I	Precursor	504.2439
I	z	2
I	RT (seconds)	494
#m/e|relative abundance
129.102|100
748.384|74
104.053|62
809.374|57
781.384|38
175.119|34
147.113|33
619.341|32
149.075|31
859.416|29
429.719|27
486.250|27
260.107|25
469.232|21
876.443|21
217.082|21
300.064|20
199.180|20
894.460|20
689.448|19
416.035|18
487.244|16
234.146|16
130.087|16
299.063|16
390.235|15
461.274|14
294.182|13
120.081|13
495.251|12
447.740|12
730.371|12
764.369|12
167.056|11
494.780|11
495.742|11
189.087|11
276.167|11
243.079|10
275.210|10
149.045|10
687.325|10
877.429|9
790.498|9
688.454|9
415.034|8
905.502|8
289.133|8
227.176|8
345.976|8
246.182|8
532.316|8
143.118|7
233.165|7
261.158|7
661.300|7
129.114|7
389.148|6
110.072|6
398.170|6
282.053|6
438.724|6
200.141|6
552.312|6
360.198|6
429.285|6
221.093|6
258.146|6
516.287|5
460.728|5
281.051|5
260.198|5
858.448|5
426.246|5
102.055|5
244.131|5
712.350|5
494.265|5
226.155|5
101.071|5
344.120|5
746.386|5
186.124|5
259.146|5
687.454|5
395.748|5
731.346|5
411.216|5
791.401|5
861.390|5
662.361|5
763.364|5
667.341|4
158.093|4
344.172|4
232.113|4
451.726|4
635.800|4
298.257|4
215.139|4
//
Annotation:
ion	m/z
y1	147.113
y2	234.146
y4	390.235
y5	461.274
y6	532.316
y7	619.341
y8	748.384
y9	876.443
y9(2+)	438.724
b2	260.107
b3	389.148
y1-H2O	129.102
y1-NH3	130.087
y6-NH3(2+)	258.146
y8-H2O	730.371
y9-NH3	859.416
y9-H2O(2+)	429.719
b2-NH3	243.079
a2	232.113
internal-GVS	244.131
Imm-Q	101.071
Imm-E	102.055
Imm-M	104.053
Ranked matches:
1. MQESAAGVSK	99%
PTMs: none
Calculated mass: 1006.4753 Da
Precursor mass error: -2.1 ppm
Intensity explained: 40%
Bonds covered: 8 of 9
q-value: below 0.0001
Source protein: Malate dehydrogenase (mdh, F0RGC3)
Location: 292-301
Organism: Cellulophaga lytica
Order not shown by the fragments: G7-V8

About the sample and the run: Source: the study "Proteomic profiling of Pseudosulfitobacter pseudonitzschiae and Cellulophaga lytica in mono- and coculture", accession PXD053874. The study covers Cellulophaga lytica and Pseudosulfitobacter pseudonitzschiae. The sample: material: cells from agar colonies; medium: RMAR agar (1.2% agar). Digestion enzyme: trypsin. Fragmentation was carried out by HCD, with Orbitrap Exploris 480 as the instrument.